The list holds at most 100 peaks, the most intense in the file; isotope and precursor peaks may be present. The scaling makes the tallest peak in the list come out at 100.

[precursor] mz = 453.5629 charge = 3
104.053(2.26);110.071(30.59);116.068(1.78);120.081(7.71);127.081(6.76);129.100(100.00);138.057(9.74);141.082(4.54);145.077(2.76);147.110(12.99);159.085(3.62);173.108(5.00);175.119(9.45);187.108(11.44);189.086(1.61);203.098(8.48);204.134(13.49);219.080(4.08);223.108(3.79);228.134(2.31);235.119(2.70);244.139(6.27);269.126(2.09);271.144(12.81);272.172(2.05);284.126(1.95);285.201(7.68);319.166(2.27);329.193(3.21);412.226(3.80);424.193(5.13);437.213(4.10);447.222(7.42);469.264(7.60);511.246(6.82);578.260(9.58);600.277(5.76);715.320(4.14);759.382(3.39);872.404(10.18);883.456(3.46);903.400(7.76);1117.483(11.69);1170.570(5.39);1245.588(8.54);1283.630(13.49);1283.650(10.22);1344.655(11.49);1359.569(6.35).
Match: IKDVSTHMGADGK
Est. probability: 99%
Modifications: none
Monoisotopic mass: 1357.6660 Da
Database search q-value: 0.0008
Neutral mass: 1357.667 Da
Order not shown by the fragments: D3-V4, S5-T6, G9-A10
Peak annotations:
147.110  y1+
204.134  y2+
319.166  y3+
447.222  y5+
578.260  y6+
715.320  y7+
903.400  y9+
1117.483  y11+
1245.588  y12+
187.108  y2-NH3+
104.053  M immonium
110.071  H immonium

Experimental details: Digestion enzyme: trypsin.